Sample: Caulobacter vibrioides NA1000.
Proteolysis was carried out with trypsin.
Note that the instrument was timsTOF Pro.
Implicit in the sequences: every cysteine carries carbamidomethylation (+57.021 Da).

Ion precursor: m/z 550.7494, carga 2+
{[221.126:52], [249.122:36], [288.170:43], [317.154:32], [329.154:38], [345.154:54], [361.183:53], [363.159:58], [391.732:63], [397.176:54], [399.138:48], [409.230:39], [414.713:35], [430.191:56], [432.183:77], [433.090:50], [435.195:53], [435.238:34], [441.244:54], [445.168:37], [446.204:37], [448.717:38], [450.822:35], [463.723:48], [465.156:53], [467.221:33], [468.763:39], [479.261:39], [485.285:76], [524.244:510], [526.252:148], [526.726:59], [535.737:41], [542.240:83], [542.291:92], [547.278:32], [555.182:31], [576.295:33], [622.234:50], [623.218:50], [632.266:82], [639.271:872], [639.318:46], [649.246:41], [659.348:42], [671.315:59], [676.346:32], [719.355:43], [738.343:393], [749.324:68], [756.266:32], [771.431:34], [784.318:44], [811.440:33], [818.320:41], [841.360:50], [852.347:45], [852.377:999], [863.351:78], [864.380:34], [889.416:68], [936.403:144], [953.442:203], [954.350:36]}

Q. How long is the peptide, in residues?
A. 9 residues.

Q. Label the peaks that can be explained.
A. 467.221 is y3 | 524.244 is y4 | 639.271 is y5 | 738.343 is y6 | 852.377 is y7 | 249.122 is b2 | 363.159 is b3 | 622.234 is y5-NH3 | 936.403 is y8-NH3 | 345.154 is b3-H2O | 221.126 is a2 | 542.240 is prec-NH3^2 | 430.191 is TNVD internal | 465.156 is DGYE internal

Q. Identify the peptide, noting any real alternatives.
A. FTNVDGYER
How sure: very strong
Alternative assignments: none in contention

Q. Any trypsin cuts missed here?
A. No missed sites.

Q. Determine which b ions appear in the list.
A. b2 and b3.